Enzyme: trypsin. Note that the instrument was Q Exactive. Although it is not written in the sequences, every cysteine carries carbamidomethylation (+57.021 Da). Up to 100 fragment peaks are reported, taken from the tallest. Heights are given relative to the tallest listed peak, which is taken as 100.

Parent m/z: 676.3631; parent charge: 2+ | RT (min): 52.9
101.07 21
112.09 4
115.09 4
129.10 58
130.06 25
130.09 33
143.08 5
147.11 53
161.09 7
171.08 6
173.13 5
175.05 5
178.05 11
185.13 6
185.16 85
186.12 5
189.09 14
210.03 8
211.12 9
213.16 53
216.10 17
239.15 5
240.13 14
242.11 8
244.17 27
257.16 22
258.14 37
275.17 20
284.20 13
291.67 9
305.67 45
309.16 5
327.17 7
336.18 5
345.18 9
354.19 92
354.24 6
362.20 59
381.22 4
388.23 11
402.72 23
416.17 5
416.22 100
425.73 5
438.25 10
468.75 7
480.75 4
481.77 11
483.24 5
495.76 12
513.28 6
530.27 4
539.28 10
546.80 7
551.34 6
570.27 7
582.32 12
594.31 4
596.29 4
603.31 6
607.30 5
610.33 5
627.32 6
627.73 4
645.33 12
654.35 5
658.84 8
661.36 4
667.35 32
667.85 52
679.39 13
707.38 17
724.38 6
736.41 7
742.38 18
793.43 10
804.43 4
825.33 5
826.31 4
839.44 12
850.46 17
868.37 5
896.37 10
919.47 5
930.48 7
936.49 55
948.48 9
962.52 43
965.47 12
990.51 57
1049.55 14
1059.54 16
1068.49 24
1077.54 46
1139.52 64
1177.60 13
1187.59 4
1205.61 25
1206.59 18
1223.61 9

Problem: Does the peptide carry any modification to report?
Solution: No, nothing to report.

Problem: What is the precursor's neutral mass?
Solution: In daltons, 1350.712, from (m/z − 1.00728) × 2.

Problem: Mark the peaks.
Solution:
immonium Q 101.07
immonium R-17 112.09
y1-18 129.10
y1-17 130.09
y1 147.11
a2 161.09
b2-18 171.08
b2 189.09
internal SQ 216.10
b3-18 242.11
y2-18 257.16
y2-17 258.14
y2 275.17
b6(2+) 305.67
y3-17 345.18
b7(2+) 354.19
y3 362.20
a4 388.23
b8(2+) 402.72
b4 416.22
y8(2+) 468.75
b9(2+) 495.76
b5 513.28
y4-18 530.27
b10(2+) 539.28
y9(2+) 546.80
y10(2+) 582.32
b11-18(2+) 594.31
b11(2+) 603.31
b6 610.33
y5-18 627.32
y5 645.33
prec-18(2+) 667.35
prec-17(2+) 667.85
a7 679.39
b7 707.38
y6-18 724.38
y6 742.38
b8 804.43
y7 839.44
y8-17 919.47
y8 936.49
a9 962.52
b9 990.51
a10 1049.55
b10-18 1059.54
b10 1077.54
a11 1177.60
b11-18 1187.59
b11 1205.61

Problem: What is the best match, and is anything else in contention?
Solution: STARPPPPWSQK (90%)

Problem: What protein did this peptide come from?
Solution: Protein SCO1 homolog, mitochondrial (SCO1, O75880, Homo sapiens), residues 68 to 79.

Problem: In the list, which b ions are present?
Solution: b2, b4, b5, b6, b7, b8, b9, b10 and b11.

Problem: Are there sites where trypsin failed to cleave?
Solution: Zero.

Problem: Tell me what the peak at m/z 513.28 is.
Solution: m/z 513.28 corresponds to b5, i.e. the first 5 residues (STARP), charge 1+.